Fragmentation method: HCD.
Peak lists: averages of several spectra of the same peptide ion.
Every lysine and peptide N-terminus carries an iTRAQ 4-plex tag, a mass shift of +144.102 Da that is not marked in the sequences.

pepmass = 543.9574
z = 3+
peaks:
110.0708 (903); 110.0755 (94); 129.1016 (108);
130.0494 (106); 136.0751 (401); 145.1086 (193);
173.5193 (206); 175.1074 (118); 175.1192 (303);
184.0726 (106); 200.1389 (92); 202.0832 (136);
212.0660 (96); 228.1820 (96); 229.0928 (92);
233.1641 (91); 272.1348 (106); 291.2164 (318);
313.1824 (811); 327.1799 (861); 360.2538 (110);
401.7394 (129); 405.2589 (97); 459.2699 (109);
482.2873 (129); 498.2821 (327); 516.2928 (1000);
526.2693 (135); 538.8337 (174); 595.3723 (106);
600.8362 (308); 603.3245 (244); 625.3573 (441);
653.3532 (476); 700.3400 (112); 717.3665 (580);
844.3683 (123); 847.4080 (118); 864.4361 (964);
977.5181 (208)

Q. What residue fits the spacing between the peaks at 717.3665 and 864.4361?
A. Gap of 147.0696 observed, consistent with residue mass 147.0684 for phenylalanine (F).

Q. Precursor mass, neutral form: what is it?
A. With 1.00728 as the proton mass, (m/z − 1.00728) × 3 = 1628.850 Da.

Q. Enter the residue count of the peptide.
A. Number of residues: 13.

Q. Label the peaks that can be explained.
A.
175.1192: y1 +R
603.3245: y5
717.3665: y6 +N
864.4361: y7 +F
977.5181: y8 +I
459.2699: b3 +INS
516.2928: b4 +G
653.3532: b5 +H
327.1799: b5++
272.1348: y2-NH3
700.3400: y6-NH3
847.4080: y7-NH3
498.2821: b4-H2O
625.3573: a5
184.0726: internal NS-H2O
202.0832: internal NS
110.0708: imm. H
145.1086: cleaved tag

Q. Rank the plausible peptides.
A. INSGHIFNSNINR [near certain, 98%]

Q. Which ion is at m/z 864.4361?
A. m/z 864.4361 is y7: the last 7 residues (FNSNINR), charge 1+.

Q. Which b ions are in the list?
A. b3, b4 and b5.